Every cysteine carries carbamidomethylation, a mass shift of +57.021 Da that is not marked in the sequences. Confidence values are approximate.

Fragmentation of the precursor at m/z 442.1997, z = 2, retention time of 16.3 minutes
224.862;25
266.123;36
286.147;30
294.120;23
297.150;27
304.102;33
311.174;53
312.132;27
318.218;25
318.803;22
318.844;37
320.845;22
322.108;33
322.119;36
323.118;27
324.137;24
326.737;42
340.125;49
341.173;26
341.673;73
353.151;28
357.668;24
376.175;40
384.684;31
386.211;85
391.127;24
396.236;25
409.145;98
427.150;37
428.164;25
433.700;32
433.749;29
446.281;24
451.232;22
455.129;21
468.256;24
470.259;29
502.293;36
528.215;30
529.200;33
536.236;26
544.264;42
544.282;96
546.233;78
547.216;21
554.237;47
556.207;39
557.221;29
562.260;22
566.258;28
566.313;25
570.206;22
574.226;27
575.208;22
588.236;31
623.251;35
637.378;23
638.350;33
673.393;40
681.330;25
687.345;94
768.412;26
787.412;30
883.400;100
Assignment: DSHSFYK (0.95)
Mods: none | Molecular formula: C40H54N10O13 | Calculated monoisotopic mass: 882.3872 Da | Cleavages seen: 5 of 6 | Species: Caulobacter vibrioides | Residues the ladder does not order: Y6-K7
Identified fragments: b4-H2O (409.145), y4 (544.282), a5 (546.233), b3 (340.125), y6-NH3^2 (376.175), b5-H2O (556.207), b4 (427.150), b3-H2O (322.119), y6^2 (384.684), a3 (312.132), b5 (574.226), y5^2 (341.173), y5 (681.330)

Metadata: Sample: Caulobacter vibrioides NA1000. Caulobacter vibrioides strains with mutated or truncated PcoB (outer membrane copper transporter) and PcoA were compared by proteomics of periplasmic/outer membrane fractions. The study asks how the PcoB N-terminal domain affects PcoA and PcoB abundance and stability. Sample conditions: strain: NA1000; medium: PYE. The proteins were cleaved with trypsin. Spectrometer: timsTOF Pro.